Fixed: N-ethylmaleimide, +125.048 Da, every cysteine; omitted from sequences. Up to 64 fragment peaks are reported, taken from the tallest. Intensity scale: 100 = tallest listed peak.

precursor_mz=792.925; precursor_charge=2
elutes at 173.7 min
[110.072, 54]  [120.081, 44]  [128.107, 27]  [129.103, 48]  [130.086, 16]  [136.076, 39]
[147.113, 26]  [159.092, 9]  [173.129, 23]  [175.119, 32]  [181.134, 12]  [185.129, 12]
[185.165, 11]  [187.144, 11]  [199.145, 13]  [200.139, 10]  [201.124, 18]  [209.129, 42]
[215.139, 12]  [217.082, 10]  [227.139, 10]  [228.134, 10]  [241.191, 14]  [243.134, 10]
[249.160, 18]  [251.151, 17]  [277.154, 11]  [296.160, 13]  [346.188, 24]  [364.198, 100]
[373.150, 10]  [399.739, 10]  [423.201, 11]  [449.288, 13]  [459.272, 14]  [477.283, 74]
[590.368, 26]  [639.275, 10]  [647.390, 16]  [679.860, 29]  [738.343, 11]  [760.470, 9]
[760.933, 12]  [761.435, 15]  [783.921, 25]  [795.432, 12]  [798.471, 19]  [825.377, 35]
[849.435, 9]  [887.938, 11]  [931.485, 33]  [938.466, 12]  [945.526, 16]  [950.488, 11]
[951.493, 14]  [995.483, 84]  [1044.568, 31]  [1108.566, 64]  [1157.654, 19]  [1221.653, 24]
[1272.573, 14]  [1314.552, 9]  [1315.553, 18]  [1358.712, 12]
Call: [+42.0106]-IAHLLGLSVTDM[+15.9949]TR (confidence 0.75)
Measured neutral mass: 1583.835 Da
Fragment ions: immonium H at 110.072 | a1 at 128.107 | int. LS-CO at 173.129 | y1 at 175.119 | a2 at 199.145 | int. LS at 201.124 | b2-H2O at 209.129 | int. TD at 217.082 | b2 at 227.139 | int. HL at 251.151 | b3-H2O at 346.188 | b3 at 364.198 | y3 at 423.201 | a4 at 449.288 | b4-H2O at 459.272 | b4 at 477.283 | b5 at 590.368 | y5 at 639.275 | b6 at 647.390 | y12²⁺ at 679.860 | y6 at 738.343 | b7 at 760.470 | precursor-H2O²⁺ at 783.921 | y7 at 825.377 | y9-CH4SO at 931.485 | y8 at 938.466 | y9 at 995.483 | y10-CH4SO at 1044.568 | y10 at 1108.566 | y11-CH4SO at 1157.654 | y11 at 1221.653 | y12 at 1358.712

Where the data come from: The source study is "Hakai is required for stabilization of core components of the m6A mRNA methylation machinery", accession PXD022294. Material from Drosophila melanogaster was analysed. Digested with trypsin. Spectra from Q Exactive Plus, fragmentation method HCD.